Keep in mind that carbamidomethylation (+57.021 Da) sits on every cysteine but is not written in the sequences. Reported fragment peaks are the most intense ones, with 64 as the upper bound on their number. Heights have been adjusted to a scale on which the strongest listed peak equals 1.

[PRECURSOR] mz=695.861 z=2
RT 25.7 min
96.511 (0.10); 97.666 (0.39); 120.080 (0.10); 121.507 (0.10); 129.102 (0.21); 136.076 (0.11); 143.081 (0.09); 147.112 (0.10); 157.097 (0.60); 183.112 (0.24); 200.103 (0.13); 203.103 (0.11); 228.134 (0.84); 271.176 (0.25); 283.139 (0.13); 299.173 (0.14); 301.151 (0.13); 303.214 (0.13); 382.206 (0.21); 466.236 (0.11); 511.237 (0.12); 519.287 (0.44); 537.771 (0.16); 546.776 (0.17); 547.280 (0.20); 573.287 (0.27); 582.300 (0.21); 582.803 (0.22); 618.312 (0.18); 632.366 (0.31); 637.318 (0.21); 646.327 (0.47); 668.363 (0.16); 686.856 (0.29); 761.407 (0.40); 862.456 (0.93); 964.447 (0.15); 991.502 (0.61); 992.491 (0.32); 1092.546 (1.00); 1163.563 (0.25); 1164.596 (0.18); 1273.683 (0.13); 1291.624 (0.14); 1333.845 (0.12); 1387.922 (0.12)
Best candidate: VGAATETEISERK (high, 99%)
Elemental formula: C57H99N17O23 | Share of listed intensity explained: 74% | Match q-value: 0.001 | Measured neutral mass: 1389.707 Da | Order not fixed by the main ion series: S10-E11
Matched peaks:
* 147.112 = y1+ +K
* 303.214 = y2+ +R
* 519.287 = y4+ +SE
* 632.366 = y5+ +I
* 761.407 = y6+ +E
* 862.456 = y7+ +T
* 991.502 = y8+ +E
* 1092.546 = y9+ +T
* 546.776 = y9++
* 582.300 = y10++ +A
* 1291.624 = y12+ +GA
* 646.327 = y12++
* 157.097 = b2+ +VG
* 228.134 = b3+ +A
* 299.173 = b4+ +A
* 537.771 = y9-H2O++
* 573.287 = y10-H2O++
* 637.318 = y12-H2O++
* 382.206 = b5-H2O+
* 129.102 = a2+
* 271.176 = a4+
* 686.856 = prec-H2O++
* 143.081 = internal-AA
* 200.103 = internal-GAA
* 301.151 = internal-GAAT
* 547.280 = y9++ iso1
* 582.803 = y10++ iso1

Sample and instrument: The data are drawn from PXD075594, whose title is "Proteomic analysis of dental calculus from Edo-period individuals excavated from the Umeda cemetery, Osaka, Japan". Enzyme: trypsin. Fragmentation: HCD; instrument: Q Exactive Plus.